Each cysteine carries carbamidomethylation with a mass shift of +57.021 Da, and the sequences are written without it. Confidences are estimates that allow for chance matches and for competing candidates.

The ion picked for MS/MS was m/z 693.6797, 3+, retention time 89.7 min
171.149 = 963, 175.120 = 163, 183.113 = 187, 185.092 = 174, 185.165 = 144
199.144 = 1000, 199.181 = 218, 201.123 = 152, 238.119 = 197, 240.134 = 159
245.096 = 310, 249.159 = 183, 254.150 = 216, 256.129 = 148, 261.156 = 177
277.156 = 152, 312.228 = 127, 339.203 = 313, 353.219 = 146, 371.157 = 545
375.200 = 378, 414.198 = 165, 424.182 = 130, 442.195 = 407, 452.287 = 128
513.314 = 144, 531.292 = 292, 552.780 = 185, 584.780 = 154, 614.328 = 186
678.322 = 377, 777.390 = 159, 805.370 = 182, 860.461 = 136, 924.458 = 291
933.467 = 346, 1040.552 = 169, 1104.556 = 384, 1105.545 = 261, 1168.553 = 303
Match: VVISAPSADAPM(ox)FVM(ox)GVNNK
Match confidence: very strong, 99%
PTMs: oxidation on M12 and oxidation on M15
Bonds covered: 10 of 19
Precursor neutral mass: 2078.017 Da
Annotated peaks:
171.149 = 963 a(2), 175.120 = 163 ?, 183.113 = 187 int IS-18, 185.092 = 174 int PS, 185.165 = 144 ?
199.144 = 1000 b(2), 199.181 = 218 ?, 201.123 = 152 int IS, 238.119 = 197 int SAP-18, 240.134 = 159 ?
245.096 = 310 int PM(ox), 249.159 = 183 ?, 254.150 = 216 ?, 256.129 = 148 int SAP, 261.156 = 177 y(2)
277.156 = 152 ?, 312.228 = 127 b(3), 339.203 = 313 ?, 353.219 = 146 ?, 371.157 = 545 int PSAD
375.200 = 378 y(3), 414.198 = 165 ?, 424.182 = 130 ?, 442.195 = 407 int PSADA, 452.287 = 128 b(5)-18
513.314 = 144 ?, 531.292 = 292 y(5), 552.780 = 185 y(10)-64^2+, 584.780 = 154 y(10)^2+, 614.328 = 186 y(6)-64
678.322 = 377 y(6), 777.390 = 159 y(7), 805.370 = 182 y(15)^2+, 860.461 = 136 y(8)-64, 924.458 = 291 y(8)
933.467 = 346 ?, 1040.552 = 169 ?, 1104.556 = 384 y(10)-64, 1105.545 = 261 ?, 1168.553 = 303 y(10)

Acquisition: Enzyme used for proteolysis: trypsin. Analysis was carried out on Q Exactive.